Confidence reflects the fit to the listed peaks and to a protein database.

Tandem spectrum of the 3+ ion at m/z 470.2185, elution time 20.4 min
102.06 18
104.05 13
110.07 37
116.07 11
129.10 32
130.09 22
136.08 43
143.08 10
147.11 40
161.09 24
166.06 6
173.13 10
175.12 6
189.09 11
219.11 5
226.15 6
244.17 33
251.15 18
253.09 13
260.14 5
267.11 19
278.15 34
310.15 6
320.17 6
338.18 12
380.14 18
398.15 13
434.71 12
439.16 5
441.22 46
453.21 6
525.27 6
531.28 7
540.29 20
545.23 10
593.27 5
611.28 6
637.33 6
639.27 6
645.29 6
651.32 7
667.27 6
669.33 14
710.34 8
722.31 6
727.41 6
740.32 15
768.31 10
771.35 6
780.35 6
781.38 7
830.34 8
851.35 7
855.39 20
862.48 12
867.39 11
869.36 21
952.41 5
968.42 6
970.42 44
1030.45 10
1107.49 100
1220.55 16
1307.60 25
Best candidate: TSLHDGEEVYMK
Chance of being right: 0.99
Modified residues: none
Molecular formula: C60H93N15O22S
Cleavages seen: 11 of 11
Precursor neutral mass: 1407.634 Da
Order not shown by the fragments: none
Labelled peaks: 102.06 (immonium E), 104.05 (immonium M), 110.07 (immonium H), 129.10 (y1-H2O), 130.09 (y1-NH3), 136.08 (immonium Y), 147.11 (y1), 161.09 (a2), 189.09 (b2), 251.15 (internal-LH), 253.09 (internal-HD), 260.14 (y2-H2O), 278.15 (y2), 320.17 (internal-SLH-H2O), 338.18 (internal-SLH), 439.16 (internal-HDGE), 441.22 (y3), 453.21 (internal-SLHD), 540.29 (y4), 545.23 (y9-H2O 2+), 593.27 (b6-H2O), 611.28 (b6), 645.29 (y11-H2O 2+), 651.32 (y5-H2O), 669.33 (y5), 722.31 (b7-H2O), 740.32 (b7), 851.35 (b8-H2O), 855.39 (y7), 869.36 (b8), 952.41 (y8-H2O), 968.42 (b9), 970.42 (y8), 1107.49 (y9), 1307.60 (y11)

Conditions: In terms of species, the sample is from Sordaria macrospora. Recorded for this sample: strain: R19027 (wild type); genotype: wild type; genome: PRJNA391581; material: mycelium; time: 7 days; medium: BMM liquid medium; method: trypsin digestion, pH 8. The enzyme used for digestion was trypsin.